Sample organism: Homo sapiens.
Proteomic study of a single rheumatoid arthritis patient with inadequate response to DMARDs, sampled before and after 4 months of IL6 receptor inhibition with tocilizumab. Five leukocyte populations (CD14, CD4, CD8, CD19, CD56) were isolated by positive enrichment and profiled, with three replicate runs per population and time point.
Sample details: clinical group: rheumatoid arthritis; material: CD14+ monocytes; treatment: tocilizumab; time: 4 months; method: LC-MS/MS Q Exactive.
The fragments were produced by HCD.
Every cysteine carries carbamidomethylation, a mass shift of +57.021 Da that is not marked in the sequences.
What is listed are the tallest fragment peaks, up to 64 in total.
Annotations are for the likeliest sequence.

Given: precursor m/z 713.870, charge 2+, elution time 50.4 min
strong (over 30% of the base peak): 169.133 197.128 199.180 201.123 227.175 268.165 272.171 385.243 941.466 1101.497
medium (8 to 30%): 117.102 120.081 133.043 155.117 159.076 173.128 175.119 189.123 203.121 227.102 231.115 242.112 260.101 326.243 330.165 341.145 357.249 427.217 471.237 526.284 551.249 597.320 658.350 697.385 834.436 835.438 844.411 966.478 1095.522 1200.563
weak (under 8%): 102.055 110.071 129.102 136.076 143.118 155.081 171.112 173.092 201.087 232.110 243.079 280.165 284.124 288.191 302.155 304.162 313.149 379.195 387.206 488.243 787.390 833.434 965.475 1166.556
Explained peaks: 941.47 y9, 227.18 b2, 199.18 a2, 272.17 y2, 1101.50 y10, 133.04 immonium C(cam), 658.35 y6, 471.24 y9²⁺, 175.12 y1, 1200.56 y11, 326.24 b3, 330.17 int(LSE), 844.41 y8, 551.25 y10²⁺, 427.22 int(LSEP), 341.15 int(PGEG), 488.24 y4, 102.06 immonium E, 284.12 int(PGE), 787.39 y7
Putative peptide: LLVCPGEGLSEPR
How sure: almost certain, 99%
Share of listed intensity explained: 43%
Backbone bonds with an ion: 9 of 12